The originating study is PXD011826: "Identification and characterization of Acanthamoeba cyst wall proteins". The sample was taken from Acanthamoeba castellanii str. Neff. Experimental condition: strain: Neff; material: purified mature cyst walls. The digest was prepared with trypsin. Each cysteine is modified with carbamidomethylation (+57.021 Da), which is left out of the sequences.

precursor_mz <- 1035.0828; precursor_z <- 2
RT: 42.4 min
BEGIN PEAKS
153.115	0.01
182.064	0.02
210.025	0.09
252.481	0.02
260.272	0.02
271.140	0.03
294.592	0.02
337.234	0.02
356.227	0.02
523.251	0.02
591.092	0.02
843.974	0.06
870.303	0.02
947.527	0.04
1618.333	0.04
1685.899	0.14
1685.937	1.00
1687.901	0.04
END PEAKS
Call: AAAGLPPLGFLNPILYQASR (prob. 0.60)
What each peak is: 271.140 = b4, 947.527 = y8, 1685.937 = y15